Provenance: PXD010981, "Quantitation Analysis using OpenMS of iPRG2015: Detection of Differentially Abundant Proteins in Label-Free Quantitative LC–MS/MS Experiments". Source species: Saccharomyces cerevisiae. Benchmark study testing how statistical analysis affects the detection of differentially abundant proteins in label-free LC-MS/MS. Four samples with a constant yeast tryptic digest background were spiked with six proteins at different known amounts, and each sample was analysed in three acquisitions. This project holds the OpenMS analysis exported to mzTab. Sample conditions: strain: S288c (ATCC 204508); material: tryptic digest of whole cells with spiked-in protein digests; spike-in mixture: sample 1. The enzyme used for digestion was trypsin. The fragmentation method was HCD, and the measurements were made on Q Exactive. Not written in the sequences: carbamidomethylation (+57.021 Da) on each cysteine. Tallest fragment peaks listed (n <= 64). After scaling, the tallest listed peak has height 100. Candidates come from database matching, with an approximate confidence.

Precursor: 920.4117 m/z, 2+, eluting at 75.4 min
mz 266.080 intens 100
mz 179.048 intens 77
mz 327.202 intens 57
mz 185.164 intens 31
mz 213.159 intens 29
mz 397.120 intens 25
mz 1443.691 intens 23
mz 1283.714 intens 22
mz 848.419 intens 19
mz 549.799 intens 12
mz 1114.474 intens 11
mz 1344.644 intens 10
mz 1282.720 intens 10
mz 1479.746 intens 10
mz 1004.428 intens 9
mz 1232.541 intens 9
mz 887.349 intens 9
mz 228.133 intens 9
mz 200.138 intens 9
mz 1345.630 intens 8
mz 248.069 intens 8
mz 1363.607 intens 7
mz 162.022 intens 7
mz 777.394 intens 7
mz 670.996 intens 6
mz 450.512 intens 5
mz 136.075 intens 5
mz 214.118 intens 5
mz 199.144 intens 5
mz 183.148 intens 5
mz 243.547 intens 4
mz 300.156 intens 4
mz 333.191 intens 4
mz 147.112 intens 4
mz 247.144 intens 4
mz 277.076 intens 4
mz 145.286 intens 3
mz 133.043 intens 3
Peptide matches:
1. LVNLGCATGHSSFVMSC (highly likely, 90%)
Formula: C76H122N22O25S3
Monoisotopic mass: 1838.8114 Da
Intensity explained: 67%
Species: Saccharomyces cerevisiae
Specificity: one end was not made by the enzyme
Order not fixed by the main ion series: L1-V2, L4-F13
Fragment matches: {"y1 +C": 179.048, "y2 +S": 266.080, "y3 +M": 397.120, "b2 +LV": 213.159, "b3 +N": 327.202, "b13": 1344.644, "b14 +V": 1443.691, "y2-H2O": 248.069, "a2": 185.164, "int NL-CO": 200.138, "int VN": 214.118, "int NL": 228.133, "int FV": 247.144, "imm. C(cam)": 133.043}